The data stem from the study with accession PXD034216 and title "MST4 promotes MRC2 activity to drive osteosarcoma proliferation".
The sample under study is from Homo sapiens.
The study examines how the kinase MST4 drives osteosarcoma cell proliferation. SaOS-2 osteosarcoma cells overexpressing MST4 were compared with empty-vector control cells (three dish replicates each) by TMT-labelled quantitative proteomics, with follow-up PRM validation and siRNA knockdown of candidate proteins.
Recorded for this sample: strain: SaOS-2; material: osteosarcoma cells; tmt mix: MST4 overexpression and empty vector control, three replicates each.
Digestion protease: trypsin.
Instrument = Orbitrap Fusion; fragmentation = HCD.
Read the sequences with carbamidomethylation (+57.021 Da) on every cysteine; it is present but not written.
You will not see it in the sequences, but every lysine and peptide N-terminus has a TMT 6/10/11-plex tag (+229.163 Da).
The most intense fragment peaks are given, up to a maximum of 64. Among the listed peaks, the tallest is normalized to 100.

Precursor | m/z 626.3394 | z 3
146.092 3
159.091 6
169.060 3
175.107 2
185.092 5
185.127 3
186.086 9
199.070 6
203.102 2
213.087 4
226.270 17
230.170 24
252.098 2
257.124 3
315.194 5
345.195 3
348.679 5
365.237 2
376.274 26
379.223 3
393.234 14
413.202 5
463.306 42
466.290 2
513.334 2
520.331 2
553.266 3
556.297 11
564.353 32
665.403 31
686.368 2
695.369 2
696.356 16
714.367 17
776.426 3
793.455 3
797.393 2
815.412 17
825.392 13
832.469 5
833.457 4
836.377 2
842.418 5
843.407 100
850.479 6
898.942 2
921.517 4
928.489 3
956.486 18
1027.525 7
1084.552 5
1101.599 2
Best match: YYASEIAGQTTSK
ID confidence: near certain
Modifications: only the fixed ones
Formula: C78[13C]8H135N17[15N]2O27
Precursor error: -1.1 ppm
Share of listed intensity explained: 83%
Bond coverage: 11 of 12
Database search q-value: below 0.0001
Protein: Short/branched chain specific acyl-CoA dehydrogenase, mitochondrial (ACADSB, P45954)
Species: Homo sapiens
Matched peaks:
146.092 3 ?
159.091 6 ?
169.060 3 ?
175.107 2 int. TT-CO
185.092 5 int. TT-H2O
185.127 3 int. IA
186.086 9 int. GQ
199.070 6 ?
203.102 2 int. TT
213.087 4 ?
226.270 17 ?
230.170 24 cleaved tag
252.098 2 ?
257.124 3 int. AGQ
315.194 5 ?
345.195 3 ?
348.679 5 ?
365.237 2 a1
376.274 26 y1
379.223 3 ?
393.234 14 b1
413.202 5 ?
463.306 42 y2
466.290 2 ?
513.334 2 ?
520.331 2 ?
553.266 3 ?
556.297 11 b2
564.353 32 y3
665.403 31 y4
686.368 2 a4
695.369 2 ?
696.356 16 b4-H2O
714.367 17 b4
776.426 3 y5-NH3
793.455 3 y5
797.393 2 ?
815.412 17 a5
825.392 13 b5-H2O
832.469 5 y6-H2O
833.457 4 y6-NH3
836.377 2 ?
842.418 5 ?
843.407 100 b5
850.479 6 y6
898.942 2 ?
921.517 4 y7
928.489 3 a6
956.486 18 b6
1027.525 7 b7
1084.552 5 b8
1101.599 2 ?